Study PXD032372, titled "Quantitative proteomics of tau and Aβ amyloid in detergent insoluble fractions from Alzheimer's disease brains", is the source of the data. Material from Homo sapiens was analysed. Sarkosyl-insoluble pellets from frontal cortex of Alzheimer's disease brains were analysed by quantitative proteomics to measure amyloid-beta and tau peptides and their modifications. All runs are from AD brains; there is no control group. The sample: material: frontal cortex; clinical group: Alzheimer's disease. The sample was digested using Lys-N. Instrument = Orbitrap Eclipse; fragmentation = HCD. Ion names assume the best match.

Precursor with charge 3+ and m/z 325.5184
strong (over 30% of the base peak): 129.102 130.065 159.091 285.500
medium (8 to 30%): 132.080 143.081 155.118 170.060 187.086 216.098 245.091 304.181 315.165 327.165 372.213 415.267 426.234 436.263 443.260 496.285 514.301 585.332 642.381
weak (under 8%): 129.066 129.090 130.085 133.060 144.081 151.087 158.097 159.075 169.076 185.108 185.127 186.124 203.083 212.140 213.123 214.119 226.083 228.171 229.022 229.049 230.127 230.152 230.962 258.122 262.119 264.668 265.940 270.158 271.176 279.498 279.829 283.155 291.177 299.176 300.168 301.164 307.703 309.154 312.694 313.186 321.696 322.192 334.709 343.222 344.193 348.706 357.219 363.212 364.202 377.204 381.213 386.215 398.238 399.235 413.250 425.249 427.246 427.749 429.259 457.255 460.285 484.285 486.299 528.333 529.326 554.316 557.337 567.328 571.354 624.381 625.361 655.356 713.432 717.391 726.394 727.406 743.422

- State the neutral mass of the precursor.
  The calculation (m/z − 1.00728) × 3 returns 973.533 Da.

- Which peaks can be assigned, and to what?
  y2 +WG 262.12
b2 +KT 230.15
b3 +N 344.19
b4 +V 443.26
b5 +K 571.35
b6 +A 642.38
b6^2+ 321.70
b7 +A 713.43
b7^2+ 357.22
b2-18 212.14
b2-17 213.12
b3-17 327.17
b4-18 425.25
b4-17 426.23
b6-18 624.38
b6-17 625.36
b6-18^2+ 312.69
b6-17^2+ 313.19
b7-17^2+ 348.71
a4 415.27
internal KAA 271.18
internal TNV 315.17
internal NVKA 413.25
internal KAAW 457.26
Imm-W 159.09

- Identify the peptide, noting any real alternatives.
  - KTNVKAAWG (99%)

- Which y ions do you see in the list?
  y2.

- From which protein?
  Hemoglobin subunit alpha (HBA1, P69905), residues 8 to 16.

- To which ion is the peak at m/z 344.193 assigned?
  m/z 344.193 is due to b3, that is, the first 3 residues (KTN), charge 1+.